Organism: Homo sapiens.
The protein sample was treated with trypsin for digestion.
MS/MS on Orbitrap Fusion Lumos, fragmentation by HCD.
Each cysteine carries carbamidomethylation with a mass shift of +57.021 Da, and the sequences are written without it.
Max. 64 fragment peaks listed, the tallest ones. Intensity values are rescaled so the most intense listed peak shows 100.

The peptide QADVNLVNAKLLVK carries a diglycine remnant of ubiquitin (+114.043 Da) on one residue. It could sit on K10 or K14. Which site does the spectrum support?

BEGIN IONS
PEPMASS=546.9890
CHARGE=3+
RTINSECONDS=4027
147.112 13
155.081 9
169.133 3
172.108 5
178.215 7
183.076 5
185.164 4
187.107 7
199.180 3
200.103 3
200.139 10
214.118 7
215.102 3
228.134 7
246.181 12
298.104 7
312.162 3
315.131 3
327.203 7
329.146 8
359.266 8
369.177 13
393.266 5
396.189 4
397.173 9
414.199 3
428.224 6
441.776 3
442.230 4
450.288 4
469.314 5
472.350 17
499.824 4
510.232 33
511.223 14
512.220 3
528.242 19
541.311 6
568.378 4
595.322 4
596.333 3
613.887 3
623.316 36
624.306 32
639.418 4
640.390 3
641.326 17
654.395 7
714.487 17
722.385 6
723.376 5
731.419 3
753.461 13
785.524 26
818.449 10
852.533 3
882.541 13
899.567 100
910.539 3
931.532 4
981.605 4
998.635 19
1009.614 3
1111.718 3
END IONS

When tested against y1 at 147.112, y2 at 246.181 and y4 at 472.350, the placement at K10 holds and the placement at K14 does not. It sits on K10: QADVNLVNAK[+114.0429]LLVK.

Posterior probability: 0.99
Fragment assignments: 147.112 (y1) | 246.181 (y2) | 359.266 (y3) | 472.350 (y4) | 714.487 (y5) | 785.524 (y6) | 393.266 (y6++) | 899.567 (y7) | 450.288 (y7++) | 998.635 (y8) | 499.824 (y8++) | 1111.718 (y9) | 200.103 (b2) | 315.131 (b3) | 414.199 (b4) | 528.242 (b5) | 641.326 (b6) | 882.541 (y7-NH3) | 441.776 (y7-NH3++) | 981.605 (y8-NH3) | 183.076 (b2-NH3) | 298.104 (b3-NH3) | 396.189 (b4-H2O) | 397.173 (b4-NH3) | 510.232 (b5-H2O) | 623.316 (b6-H2O) | 722.385 (b7-H2O) | 172.108 (a2) | 541.311 (p-NH3+++) | 187.107 (internal-DV-CO) | 200.139 (internal-NL-CO) | 214.118 (internal-VN) | 215.102 (internal-DV) | 228.134 (internal-NL) | 327.203 (internal-VNL) | 329.146 (internal-DVN) | 428.224 (internal-NAK[+114.0429]) | 442.230 (internal-DVNL) | 469.314 (internal-K[+114.0429]LL) | 568.378 (internal-K[+114.0429]LLV)